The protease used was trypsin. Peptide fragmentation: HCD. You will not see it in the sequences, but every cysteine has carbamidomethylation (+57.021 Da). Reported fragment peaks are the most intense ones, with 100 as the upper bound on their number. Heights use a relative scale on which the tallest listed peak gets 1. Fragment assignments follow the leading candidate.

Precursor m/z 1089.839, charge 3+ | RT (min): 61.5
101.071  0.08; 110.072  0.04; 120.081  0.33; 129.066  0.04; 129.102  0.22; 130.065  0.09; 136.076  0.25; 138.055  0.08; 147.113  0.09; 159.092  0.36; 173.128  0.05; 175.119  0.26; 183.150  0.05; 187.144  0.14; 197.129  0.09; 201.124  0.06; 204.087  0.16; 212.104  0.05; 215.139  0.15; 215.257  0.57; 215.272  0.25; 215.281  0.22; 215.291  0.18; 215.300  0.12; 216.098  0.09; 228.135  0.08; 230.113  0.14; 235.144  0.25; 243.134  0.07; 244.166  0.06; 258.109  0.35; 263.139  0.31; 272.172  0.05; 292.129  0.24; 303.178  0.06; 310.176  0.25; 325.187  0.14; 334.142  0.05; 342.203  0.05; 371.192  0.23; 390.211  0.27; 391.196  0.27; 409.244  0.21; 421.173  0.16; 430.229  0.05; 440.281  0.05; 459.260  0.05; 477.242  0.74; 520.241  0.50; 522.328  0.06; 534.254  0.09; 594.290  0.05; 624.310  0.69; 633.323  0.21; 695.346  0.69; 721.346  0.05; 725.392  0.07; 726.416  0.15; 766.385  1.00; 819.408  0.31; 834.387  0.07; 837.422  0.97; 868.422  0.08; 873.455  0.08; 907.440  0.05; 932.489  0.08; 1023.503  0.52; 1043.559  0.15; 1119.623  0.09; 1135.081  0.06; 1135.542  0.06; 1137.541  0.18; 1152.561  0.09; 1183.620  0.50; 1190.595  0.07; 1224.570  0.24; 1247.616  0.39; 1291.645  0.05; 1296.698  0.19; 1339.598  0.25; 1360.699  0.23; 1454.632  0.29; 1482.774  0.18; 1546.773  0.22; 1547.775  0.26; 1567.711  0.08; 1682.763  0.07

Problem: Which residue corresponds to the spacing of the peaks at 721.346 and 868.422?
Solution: The difference is 147.076, which corresponds to phenylalanine (F), residue mass 147.068.

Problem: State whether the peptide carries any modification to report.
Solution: Yes, it bears oxidation on M13.

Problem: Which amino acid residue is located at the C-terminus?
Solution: Arginine, written R.

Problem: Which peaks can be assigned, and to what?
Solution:
175.12	y1 +R
303.18	y2 +Q
390.21	y3 +S
477.24	y4 +S
624.31	y5 +F
695.35	y6 +A
766.39	y7 +A
837.42	y8 +A
1023.50	y9 +W
1137.54	y10 +N
1224.57	y11 +S
1339.60	y12 +D
1454.63	y13 +D
1567.71	y14 +L
215.14	b2 +LT
430.23	b4 +QS
721.35	b7 +SGF
868.42	b8 +F
1152.56	b11 +GNL
819.41	y8-18
197.13	b2-18
325.19	b3-18
1135.54	b11-17
187.14	a2
173.13	int LS-28
201.12	int LS
212.10	int TQ-18
216.10	int QS
228.14	int NL
230.11	int TQ
292.13	int SGF
334.14	int SM(+15.99)V
101.07	immonium Q
120.08	immonium F
159.09	immonium W

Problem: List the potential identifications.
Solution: LTQSSGFFGNLSM(+15.99)VTNLDDSNWAAAFSSQR 0.99

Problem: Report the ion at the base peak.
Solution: The annotation at m/z 766.385 is y7, which stands for the last 7 residues (AAFSSQR), charge 1+.